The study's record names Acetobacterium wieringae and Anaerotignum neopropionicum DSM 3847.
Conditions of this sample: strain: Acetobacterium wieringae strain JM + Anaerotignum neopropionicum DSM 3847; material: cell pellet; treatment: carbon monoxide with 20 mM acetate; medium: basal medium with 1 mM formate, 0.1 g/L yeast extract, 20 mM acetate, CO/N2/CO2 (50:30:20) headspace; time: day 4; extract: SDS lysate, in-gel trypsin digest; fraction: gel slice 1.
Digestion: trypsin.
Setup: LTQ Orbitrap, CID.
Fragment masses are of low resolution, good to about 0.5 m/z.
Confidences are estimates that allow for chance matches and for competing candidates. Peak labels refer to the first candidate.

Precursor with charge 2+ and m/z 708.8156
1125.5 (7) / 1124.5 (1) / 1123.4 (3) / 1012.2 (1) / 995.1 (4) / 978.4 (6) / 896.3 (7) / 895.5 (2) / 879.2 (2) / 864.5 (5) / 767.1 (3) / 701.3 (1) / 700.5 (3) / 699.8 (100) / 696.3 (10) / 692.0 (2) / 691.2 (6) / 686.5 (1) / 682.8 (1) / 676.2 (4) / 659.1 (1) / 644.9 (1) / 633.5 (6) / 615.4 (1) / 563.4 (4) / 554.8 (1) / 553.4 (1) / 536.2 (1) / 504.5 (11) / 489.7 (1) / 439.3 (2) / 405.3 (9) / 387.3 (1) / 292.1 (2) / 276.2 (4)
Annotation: 276.2 -> y2; 405.3 -> y3; 504.5 -> y4; 633.5 -> y5; 864.5 -> y7; 978.4 -> y8; 1125.5 -> y9; 563.4 -> y9²⁺; 696.3 -> b5-NH3; 896.3 -> b7-NH3; 1123.4 -> b9-H2O; 699.8 -> prec-H2O²⁺
Rank 1: QYFNC(cam)AEVETR, probability 0.99
Modifications: carbamidomethylation on C5; Calculated monoisotopic mass: 1415.6140 Da; Matched intensity: 80%; Bond coverage: 7 of 10; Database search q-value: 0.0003; Order not fixed by the main ion series: Q1-Y2, C5-A6, T10-R11